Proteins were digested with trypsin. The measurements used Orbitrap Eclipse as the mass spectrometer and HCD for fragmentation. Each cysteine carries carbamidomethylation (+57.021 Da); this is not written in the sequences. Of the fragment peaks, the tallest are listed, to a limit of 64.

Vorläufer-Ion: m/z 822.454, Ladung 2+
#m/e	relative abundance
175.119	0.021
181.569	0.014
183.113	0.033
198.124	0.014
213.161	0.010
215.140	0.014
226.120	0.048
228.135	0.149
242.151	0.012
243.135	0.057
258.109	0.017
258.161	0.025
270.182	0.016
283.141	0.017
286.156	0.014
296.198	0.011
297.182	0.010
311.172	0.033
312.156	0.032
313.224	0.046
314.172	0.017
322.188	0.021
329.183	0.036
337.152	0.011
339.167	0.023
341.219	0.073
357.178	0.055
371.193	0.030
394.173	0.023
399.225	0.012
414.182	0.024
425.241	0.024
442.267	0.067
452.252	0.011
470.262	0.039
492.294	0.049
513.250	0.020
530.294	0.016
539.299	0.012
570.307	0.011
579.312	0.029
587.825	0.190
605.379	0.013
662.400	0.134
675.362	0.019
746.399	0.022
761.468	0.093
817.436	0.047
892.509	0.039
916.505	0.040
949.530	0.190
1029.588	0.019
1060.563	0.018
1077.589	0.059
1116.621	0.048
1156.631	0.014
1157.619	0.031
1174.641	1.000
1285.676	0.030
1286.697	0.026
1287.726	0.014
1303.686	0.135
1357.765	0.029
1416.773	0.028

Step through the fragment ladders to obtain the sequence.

Given a precursor m/z of 822.454 and a charge of 2+, the neutral mass equals 1642.893 Da.

The y series goes from the C-terminus, and its starting value is water plus a proton (19.018):
y1 175.119: +156.101 = R
y2 322.188: +147.069 = F
y? 492.294: +170.106 = a gap, perhaps A + V, or G + L/I
y? 605.379: +113.085 = L/I
y? 662.400: +57.021 = G
y? 761.468: +99.068 = V
y? 892.509: +131.041 = M
y? 949.530: +57.021 = G
y? 1077.589: +128.059 = Q
y? 1174.641: +97.052 = P
y? 1303.686: +129.045 = E
y? 1416.773: +113.087 = L/I
The whole peptide (MH+) lies 227.13 above the last y ion, matching a gap, perhaps A + R, or L/I + N, or Q + V

b series, read from the N-terminus, beginning at a proton (1.007):
b? 228.135: +227.128 = a gap, perhaps A + R, or L/I + N, or Q + V
b? 341.219: +113.084 = L/I
b? 470.262: +129.043 = E

Sequence with mass gaps: (227.128 Da)LEPQGMVGL(170.106 Da)FR. Each L may be isoleucine.

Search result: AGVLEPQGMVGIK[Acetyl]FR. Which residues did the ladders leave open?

227.128 = AGV (calculated 227.127)
170.106 = K[Acetyl] (calculated 170.106)
Its calculated mass is 1642.886 Da, and the precursor gives 1642.893.

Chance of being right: 0.99
Assignments:
175.12 → y1
198.12 → internal-PQ-CO
213.16 → internal-VL
215.14 → internal-LE-CO
226.12 → internal-PQ
228.14 → b3
243.14 → internal-LE
270.18 → internal-GVL
283.14 → internal-PQG
313.22 → a4
322.19 → y2
341.22 → b4
399.23 → internal-GVLE
414.18 → internal-PQGM
442.27 → a5
452.25 → b5-H2O
470.26 → b5
492.29 → y3
513.25 → internal-PQGMV
539.30 → y9^2
579.31 → y10-NH3^2
587.83 → y10^2
605.38 → y4
662.40 → y5
761.47 → y6
892.51 → y7
949.53 → y8
1060.56 → y9-NH3
1077.59 → y9
1157.62 → y10-NH3
1174.64 → y10
1285.68 → y11-H2O
1303.69 → y11
1416.77 → y12